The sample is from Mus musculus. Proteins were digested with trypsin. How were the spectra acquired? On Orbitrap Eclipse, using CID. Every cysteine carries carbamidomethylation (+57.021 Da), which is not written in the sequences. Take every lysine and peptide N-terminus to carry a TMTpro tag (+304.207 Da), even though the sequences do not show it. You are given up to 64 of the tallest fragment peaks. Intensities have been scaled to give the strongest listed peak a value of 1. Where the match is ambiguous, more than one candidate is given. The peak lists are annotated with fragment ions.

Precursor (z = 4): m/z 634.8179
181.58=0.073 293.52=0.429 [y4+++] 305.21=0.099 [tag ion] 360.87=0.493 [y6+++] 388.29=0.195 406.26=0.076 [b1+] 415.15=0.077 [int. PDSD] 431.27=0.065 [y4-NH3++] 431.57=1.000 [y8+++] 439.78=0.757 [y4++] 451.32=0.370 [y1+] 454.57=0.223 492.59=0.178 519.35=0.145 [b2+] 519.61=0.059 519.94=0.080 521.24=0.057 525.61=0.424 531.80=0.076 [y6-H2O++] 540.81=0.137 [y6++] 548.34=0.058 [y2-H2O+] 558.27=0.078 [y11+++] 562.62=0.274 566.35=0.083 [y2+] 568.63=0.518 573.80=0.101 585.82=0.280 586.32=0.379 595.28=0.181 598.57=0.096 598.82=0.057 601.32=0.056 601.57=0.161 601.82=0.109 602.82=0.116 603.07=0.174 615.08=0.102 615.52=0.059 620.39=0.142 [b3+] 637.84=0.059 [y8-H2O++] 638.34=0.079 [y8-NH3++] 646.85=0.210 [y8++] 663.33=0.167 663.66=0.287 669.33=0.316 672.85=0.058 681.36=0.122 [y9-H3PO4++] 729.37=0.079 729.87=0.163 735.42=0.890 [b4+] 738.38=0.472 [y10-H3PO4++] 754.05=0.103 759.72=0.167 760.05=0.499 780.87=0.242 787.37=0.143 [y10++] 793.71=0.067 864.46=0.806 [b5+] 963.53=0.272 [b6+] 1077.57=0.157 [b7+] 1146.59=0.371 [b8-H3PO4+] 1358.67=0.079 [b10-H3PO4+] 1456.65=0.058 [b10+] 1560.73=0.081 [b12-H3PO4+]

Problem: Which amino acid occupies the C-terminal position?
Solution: Lysine (K).

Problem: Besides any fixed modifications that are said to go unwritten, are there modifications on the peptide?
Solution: Yes. Modification(s): phosphorylation on S8.

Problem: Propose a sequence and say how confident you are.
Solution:
- TLTDEVNS[Phospho]PDSDRRDK 98%

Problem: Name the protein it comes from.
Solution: SWI/SNF complex subunit SMARCC2 (Smarcc2, Q6PDG5), residues 276 to 291.

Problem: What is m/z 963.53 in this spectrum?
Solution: At m/z 963.53 the ion is b6+, which denotes the first 6 residues (TLTDEV), charge 1+.